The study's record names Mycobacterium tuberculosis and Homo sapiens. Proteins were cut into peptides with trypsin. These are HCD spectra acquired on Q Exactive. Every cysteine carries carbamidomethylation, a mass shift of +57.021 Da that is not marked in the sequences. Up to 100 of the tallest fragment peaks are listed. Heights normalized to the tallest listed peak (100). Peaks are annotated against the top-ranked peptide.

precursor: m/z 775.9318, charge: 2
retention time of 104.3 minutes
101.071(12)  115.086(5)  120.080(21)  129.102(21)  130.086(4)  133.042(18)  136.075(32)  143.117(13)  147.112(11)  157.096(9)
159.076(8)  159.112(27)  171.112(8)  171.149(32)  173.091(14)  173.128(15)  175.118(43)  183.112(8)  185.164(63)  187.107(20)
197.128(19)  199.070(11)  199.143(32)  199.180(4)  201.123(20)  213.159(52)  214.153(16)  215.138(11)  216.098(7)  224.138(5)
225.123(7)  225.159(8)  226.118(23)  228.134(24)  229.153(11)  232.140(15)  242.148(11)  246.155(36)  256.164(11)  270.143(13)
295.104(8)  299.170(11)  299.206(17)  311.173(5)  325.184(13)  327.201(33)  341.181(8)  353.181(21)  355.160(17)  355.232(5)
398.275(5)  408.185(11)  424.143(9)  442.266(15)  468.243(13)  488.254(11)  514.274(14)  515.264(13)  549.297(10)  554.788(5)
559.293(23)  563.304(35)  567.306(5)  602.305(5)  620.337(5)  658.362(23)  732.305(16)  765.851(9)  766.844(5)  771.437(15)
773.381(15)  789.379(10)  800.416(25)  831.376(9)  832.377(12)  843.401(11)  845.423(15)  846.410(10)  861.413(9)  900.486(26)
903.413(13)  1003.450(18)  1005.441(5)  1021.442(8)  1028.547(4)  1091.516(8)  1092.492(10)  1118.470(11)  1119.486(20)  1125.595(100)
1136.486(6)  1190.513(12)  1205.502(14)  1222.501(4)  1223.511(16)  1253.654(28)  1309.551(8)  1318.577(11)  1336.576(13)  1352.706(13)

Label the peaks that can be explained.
{"101.071": "imm Q", "171.149": "a2", "175.118": "y1", "199.143": "b2", "226.118": "int. GAP", "228.134": "int. VGA", "242.148": "int. VAA", "256.164": "int. VVG", "325.184": "int. VGAP", "327.201": "int. VVGA", "355.160": "int. PQE", "355.232": "b4", "468.243": "int. PQEI", "488.254": "y4", "554.788": "y10-NH3++", "559.293": "y5", "563.304": "y10++", "658.362": "y6", "771.437": "y7", "900.486": "y8", "1028.547": "y9", "1125.595": "y10", "1253.654": "y12"}

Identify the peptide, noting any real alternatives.
- VVVGAPQEIVAANQR (0.99)

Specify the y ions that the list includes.
y1, y4, y5, y6, y7, y8, y9, y10 and y12.

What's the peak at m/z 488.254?
The peak at m/z 488.254 comes from y4, that is, the last 4 residues (ANQR), charge 1+.